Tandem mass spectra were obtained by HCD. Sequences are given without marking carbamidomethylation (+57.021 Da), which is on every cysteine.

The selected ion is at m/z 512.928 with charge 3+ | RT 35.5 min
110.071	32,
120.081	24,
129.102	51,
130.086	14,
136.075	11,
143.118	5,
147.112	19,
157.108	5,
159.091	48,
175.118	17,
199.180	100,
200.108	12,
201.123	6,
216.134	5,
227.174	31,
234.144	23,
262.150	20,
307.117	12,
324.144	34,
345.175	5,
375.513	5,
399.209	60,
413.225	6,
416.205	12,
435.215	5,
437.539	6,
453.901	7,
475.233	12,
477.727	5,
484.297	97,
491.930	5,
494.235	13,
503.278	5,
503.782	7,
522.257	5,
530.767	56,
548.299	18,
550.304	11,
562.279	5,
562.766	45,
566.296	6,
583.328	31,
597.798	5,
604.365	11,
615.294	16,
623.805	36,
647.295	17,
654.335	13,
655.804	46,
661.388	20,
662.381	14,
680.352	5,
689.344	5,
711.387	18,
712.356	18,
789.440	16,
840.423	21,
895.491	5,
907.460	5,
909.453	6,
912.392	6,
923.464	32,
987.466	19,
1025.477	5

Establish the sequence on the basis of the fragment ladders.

Given a precursor m/z of 512.928 and a charge of 3+, the neutral mass equals 1535.762 Da.

For the y series, read from the C-terminus and start from water plus a proton (19.018):
y1 175.118: +156.100 = R
y2 262.150: +87.032 = S
y3 399.209: +137.059 = H
y5 583.328: +184.119 = tentatively A + L/I, order unknown
y6 711.387: +128.059 = Q
y7 840.423: +129.036 = E
y8 987.466: +147.043 = M(+15.99)
From: last y ion; to: whole peptide (MH+); difference: 549.30 = a stretch of undetermined residues

We read the b series from the N-terminus, starting from a proton (1.007):
b2 227.174: +226.167 = perhaps L/I + L/I
b 1025.477: +798.303 = a stretch of undetermined residues

Joining the ladders at b 227.174 and y 987.466: 323.14 = tentatively H + W, order unknown
Joining the ladders at b 1025.477 and y 583.328: 71.03 = A
Joining the ladders at b 1025.477 and y 399.209: 113.09 = L/I

The steps fix [gap 226.167][gap 323.14]M[+15.9949]EQALHSR, where a mass stands for residues that they leave open. Read L as L or I.

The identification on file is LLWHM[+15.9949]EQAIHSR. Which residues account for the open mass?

226.167: LL, 226.168 by calculation
323.14: WH, 323.138 by calculation
The peptide's calculated mass is 1535.767 Da.

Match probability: 99%
Peak assignments: 175.118 = y1 | 262.150 = y2 | 399.209 = y3 | 200.108 = y3++ | 583.328 = y5 | 711.387 = y6 | 840.423 = y7 | 987.466 = y8 | 494.235 = y8++ | 562.766 = y9++ | 375.513 = y9+++ | 655.804 = y10++ | 437.539 = y10+++ | 475.233 = y11+++ | 227.174 = b2 | 477.727 = b7++ | 1025.477 = b8 | 157.108 = y1-H2O | 566.296 = y5-NH3 | 923.464 = y8-CH4SO | 530.767 = y9-CH4SO++ | 623.805 = y10-CH4SO++ | 647.295 = y10-NH3++ | 199.180 = a2 | 324.144 = internal-WH | 110.071 = imm(H) | 159.091 = imm(W)